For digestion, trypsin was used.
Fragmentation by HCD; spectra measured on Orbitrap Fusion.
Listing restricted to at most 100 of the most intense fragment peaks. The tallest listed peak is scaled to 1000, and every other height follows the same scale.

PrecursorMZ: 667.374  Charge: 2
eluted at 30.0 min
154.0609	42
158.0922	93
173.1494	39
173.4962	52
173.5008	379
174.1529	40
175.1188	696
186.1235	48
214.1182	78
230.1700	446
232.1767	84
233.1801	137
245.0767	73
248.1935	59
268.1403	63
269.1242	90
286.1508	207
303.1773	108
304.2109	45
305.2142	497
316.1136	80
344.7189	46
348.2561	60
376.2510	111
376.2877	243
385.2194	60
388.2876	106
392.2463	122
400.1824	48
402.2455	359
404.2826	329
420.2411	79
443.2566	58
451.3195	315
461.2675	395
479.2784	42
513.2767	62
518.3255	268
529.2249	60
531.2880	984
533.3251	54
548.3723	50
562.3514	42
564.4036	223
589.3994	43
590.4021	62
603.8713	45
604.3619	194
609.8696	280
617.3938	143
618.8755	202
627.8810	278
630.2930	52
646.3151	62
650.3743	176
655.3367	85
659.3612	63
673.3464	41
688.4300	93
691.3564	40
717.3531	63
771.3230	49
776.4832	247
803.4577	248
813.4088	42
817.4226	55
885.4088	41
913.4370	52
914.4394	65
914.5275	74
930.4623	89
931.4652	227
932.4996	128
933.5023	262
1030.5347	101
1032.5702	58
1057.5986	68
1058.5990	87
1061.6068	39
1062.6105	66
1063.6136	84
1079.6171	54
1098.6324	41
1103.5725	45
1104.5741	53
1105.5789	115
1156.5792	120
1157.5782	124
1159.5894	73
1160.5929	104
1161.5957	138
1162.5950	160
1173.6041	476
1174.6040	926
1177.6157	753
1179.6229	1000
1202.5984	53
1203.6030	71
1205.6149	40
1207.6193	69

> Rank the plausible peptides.
#1 (tmtpro)-VNVADEVQR (0.99)

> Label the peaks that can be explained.
y1-NH3: 158.09
y1: 175.12
y2-NH3: 286.15
y2: 303.18
cleaved tag: 305.21
int(ADE): 316.11
a1: 376.29
y3-NH3: 385.22
int(NVAD): 400.18
y3: 402.25
b1: 404.28
y4-H2O: 513.28
b2: 518.33
y4: 531.29
a3: 589.40
b3: 617.39
y5: 646.32
b4: 688.43
y6: 717.35
b5: 803.46
y8-NH3: 913.44
y8: 930.46
b6: 932.50